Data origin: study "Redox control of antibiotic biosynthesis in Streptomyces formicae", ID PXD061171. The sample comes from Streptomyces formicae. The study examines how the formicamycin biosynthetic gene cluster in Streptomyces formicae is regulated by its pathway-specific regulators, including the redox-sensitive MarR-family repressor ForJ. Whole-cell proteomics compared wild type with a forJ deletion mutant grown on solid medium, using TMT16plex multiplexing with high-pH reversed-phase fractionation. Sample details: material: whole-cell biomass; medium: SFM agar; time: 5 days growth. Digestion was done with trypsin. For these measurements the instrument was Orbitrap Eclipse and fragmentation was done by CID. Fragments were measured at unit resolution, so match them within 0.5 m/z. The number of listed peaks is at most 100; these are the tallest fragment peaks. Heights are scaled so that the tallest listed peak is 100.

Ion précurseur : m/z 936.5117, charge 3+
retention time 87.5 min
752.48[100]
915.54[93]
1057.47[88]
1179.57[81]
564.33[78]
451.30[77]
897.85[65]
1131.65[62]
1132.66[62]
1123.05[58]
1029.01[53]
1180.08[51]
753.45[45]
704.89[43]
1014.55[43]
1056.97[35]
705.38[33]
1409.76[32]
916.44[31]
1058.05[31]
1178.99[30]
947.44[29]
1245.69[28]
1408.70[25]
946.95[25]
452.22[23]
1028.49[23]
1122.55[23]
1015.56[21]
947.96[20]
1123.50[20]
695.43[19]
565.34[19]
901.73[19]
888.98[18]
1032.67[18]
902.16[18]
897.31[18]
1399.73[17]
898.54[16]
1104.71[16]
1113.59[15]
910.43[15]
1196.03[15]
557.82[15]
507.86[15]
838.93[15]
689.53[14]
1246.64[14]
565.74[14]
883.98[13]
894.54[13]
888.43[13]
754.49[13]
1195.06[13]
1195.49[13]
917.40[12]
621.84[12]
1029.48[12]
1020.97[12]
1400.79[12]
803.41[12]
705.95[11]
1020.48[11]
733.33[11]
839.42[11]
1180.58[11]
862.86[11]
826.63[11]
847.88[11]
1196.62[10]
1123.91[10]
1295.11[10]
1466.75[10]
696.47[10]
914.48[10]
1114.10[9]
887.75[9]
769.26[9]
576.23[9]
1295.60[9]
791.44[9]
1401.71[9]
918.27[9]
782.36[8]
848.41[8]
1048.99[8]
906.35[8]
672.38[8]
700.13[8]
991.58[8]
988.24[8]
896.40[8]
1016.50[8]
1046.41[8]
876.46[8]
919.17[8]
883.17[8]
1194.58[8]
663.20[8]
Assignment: [TMTpro]-VTALNQTVNYGGGDVVYGMIK[TMTpro] 99%
Calculated monoisotopic mass: 2806.5184 Da
Precursor mass error: -1.8 ppm
Share of listed intensity explained: 54%
Cleavages seen: 13 of 20
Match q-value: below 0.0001
Protein match: Serine protease (KY5_1625c, A0A291Q580)
Protein positions: 226-246
Protein's organism: Streptomyces formicae
Precursor neutral mass: 2806.513 Da
Order taken from the database: V1-N5, Q6-T7, G12-D14
Annotated peaks:
* 451.30 = y(1)
* 564.33 = y(2)
* 695.43 = y(3)
* 752.48 = y(4)
* 915.54 = y(5)
* 1014.55 = y(6)
* 1399.73 = y(11)
* 803.41 = b(5)
* 1032.67 = b(7)
* 1131.65 = b(8)
* 1245.69 = b(9)
* 1408.70 = b(10)
* 704.89 = b(10)²⁺
* 733.33 = b(11)²⁺
* 847.88 = b(14)²⁺
* 897.85 = b(15)²⁺
* 946.95 = b(16)²⁺
* 1029.01 = b(17)²⁺
* 1057.47 = b(18)²⁺
* 1123.05 = b(19)²⁺
* 1179.57 = b(20)²⁺
* 1194.58 = y(20)-NH3²⁺
* 914.48 = b(6)-NH3
* 838.93 = y(13)²⁺ or b(14)-H2O²⁺
* 888.43 = y(14)²⁺ or b(15)-H2O²⁺
* 452.22 = y(1) iso1
* 565.34 = y(2) iso1
* 696.47 = y(3) iso1
* 753.45 = y(4) iso1
* 916.44 = y(5) iso1
* 1246.64 = b(9) iso1
* 1400.79 = y(11) iso1